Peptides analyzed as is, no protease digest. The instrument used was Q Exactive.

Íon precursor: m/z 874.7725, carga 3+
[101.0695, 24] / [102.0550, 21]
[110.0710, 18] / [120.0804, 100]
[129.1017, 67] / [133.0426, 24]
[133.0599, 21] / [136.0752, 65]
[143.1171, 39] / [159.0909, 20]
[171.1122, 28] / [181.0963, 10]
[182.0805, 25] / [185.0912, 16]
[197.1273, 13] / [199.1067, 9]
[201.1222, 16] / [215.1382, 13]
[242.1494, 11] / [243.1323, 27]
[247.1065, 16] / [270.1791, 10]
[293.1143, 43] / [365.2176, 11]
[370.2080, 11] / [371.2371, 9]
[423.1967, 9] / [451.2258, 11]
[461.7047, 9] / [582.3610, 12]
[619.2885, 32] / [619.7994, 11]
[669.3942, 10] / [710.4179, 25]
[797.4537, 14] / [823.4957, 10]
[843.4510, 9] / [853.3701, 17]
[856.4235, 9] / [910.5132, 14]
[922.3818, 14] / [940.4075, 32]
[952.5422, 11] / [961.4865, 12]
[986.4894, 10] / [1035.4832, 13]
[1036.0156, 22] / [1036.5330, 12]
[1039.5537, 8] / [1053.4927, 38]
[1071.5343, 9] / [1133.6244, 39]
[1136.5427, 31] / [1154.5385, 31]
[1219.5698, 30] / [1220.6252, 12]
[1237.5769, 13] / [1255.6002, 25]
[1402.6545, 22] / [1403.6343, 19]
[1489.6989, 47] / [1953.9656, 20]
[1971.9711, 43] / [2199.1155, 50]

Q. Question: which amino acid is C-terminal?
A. Tyrosine (Y).

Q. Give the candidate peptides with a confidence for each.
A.
1) (ac)-AERGYSFSLTTFSPSGKLVQIEY, 0.99

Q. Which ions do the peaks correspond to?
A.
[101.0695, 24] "immonium Q" / [102.0550, 21] "immonium E"
[110.0710, 18] "?" / [120.0804, 100] "immonium F"
[129.1017, 67] "?" / [133.0426, 24] "?"
[133.0599, 21] "?" / [136.0752, 65] "immonium Y"
[143.1171, 39] "?" / [159.0909, 20] "?"
[171.1122, 28] "?" / [181.0963, 10] "?"
[182.0805, 25] "y1" / [185.0912, 16] "internal SP"
[197.1273, 13] "internal LT-H2O" / [199.1067, 9] "?"
[201.1222, 16] "internal SL" / [215.1382, 13] "internal LT"
[242.1494, 11] "internal QI" / [243.1323, 27] "internal IE"
[247.1065, 16] "?" / [270.1791, 10] "?"
[293.1143, 43] "y2-H2O" / [365.2176, 11] "?"
[370.2080, 11] "internal PSGK" / [371.2371, 9] "?"
[423.1967, 9] "?" / [451.2258, 11] "?"
[461.7047, 9] "b8-H2O²⁺" / [582.3610, 12] "internal PSGKLV"
[619.2885, 32] "b5" / [619.7994, 11] "b11-NH3²⁺"
[669.3942, 10] "?" / [710.4179, 25] "?"
[797.4537, 14] "?" / [823.4957, 10] "?"
[843.4510, 9] "?" / [853.3701, 17] "b7"
[856.4235, 9] "?" / [910.5132, 14] "?"
[922.3818, 14] "?" / [940.4075, 32] "b8"
[952.5422, 11] "?" / [961.4865, 12] "?"
[986.4894, 10] "b18²⁺" / [1035.4832, 13] "b9-H2O"
[1036.0156, 22] "b19²⁺" / [1036.5330, 12] "?"
[1039.5537, 8] "?" / [1053.4927, 38] "b9"
[1071.5343, 9] "?" / [1133.6244, 39] "y10"
[1136.5427, 31] "b10-H2O" / [1154.5385, 31] "b10"
[1219.5698, 30] "?" / [1220.6252, 12] "?"
[1237.5769, 13] "b11-H2O" / [1255.6002, 25] "b11"
[1402.6545, 22] "b12" / [1403.6343, 19] "?"
[1489.6989, 47] "b13" / [1953.9656, 20] "b18-H2O"
[1971.9711, 43] "b18" / [2199.1155, 50] "b20"

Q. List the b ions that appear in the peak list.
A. b5, b7, b8, b9, b10, b11, b12, b13, b18, b19 and b20.

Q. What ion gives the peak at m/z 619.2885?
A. The ion at m/z 619.2885 is b5, corresponding to the first 5 residues (AERGY), charge 1+.

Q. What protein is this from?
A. Proteasome subunit alpha type-2 (Psma2, P49722), residues 2 to 24.

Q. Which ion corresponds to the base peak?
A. At m/z 120.0804 the ion is immonium F, which denotes the immonium ion of phenylalanine.